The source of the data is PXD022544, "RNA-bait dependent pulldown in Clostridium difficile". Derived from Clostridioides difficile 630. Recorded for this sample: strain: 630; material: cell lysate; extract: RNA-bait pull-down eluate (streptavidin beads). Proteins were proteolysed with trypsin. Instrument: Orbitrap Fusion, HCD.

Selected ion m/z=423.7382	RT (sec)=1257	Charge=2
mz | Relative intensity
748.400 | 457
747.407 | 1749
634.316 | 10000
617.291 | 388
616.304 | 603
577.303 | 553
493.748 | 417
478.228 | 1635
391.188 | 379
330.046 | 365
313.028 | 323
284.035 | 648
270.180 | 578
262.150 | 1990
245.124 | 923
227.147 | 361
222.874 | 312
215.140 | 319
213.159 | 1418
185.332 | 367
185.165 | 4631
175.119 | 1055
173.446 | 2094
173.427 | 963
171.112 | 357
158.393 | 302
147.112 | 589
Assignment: VLGVSESR
Confidence: confident
Other possibilities: none
PTMs: none | Elemental formula: C35H63N11O13 | Precursor mass error: +1.4 ppm | Share of listed intensity explained: 78% | Source protein: RNA polymerase sigma-28factor for flagellar operon (fliA, Q18D09) | Protein positions: 203-210
Fragment assignments: int. LG at 171.11, y1 at 175.12, a2 at 185.17, b2 at 213.16, y2-NH3 at 245.12, y2 at 262.15, b3 at 270.18, y3 at 391.19, y4 at 478.23, y5 at 577.30, y6-H2O at 616.30, y6-NH3 at 617.29, y6 at 634.32, y7 at 747.41